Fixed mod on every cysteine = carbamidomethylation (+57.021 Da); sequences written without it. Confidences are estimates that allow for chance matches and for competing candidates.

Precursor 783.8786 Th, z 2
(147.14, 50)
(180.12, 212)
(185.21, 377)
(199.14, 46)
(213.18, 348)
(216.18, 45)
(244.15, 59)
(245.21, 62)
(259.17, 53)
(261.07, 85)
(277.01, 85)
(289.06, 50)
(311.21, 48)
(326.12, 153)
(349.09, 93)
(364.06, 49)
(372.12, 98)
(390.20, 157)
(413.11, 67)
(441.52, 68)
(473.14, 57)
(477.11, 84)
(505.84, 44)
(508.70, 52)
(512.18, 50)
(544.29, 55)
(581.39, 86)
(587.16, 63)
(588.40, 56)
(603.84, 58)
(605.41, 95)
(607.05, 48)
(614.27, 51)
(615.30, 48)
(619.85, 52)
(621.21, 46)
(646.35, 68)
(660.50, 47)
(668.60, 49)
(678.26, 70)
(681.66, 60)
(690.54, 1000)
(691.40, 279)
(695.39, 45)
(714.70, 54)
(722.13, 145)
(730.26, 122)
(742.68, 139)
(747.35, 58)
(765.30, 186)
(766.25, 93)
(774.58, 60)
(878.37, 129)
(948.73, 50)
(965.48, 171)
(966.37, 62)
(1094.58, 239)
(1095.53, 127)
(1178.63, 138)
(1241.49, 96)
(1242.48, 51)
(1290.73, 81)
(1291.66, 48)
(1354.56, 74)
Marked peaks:
- 147.14: y1
- 349.09: y3
- 477.11: y4
- 605.41: y5
- 765.30: y6
- 878.37: y7
- 965.48: y8
- 1094.58: y9
- 1241.49: y10
- 621.21: y10++
- 1354.56: y11
- 213.18: b2
- 326.12: b3
- 473.14: b4
- 244.15: y2-H2O
- 245.21: y2-NH3
- 587.16: y5-H2O
- 747.35: y6-H2O
- 185.21: a2
- 766.25: y6 M+1
- 966.37: y8 M+1
- 1095.53: y9 M+1
- 1242.48: y10 M+1
Best candidate: VILM[Oxidation]ESLCQQSDK (confident, 99%)
Modified residues: oxidation on M4 | Formula: C64H111N17O24S2 | Bond coverage: 10 of 12 | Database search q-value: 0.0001 | Protein: Cytospin-A (SPECC1L, Q69YQ0) | Measured neutral mass: 1565.743 Da | Order not fixed by the main ion series: V1-I2, S11-D12

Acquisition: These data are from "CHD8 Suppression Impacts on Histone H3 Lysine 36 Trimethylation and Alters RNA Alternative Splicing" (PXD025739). The sample analysed here came from Homo sapiens. Recorded for this sample: strain: iPSC-derived neural progenitor line GM8330-8; material: nuclear fraction; treatment: CHD8 immunoprecipitation (antibody NB100-60418, C-terminal); extract: co-immunoprecipitate, in-gel trypsin digest. For digestion, trypsin was used. The mass spectrometer used was Orbitrap Fusion, with HCD as the fragmentation method. Fragment masses are of low resolution, good to about 0.5 m/z.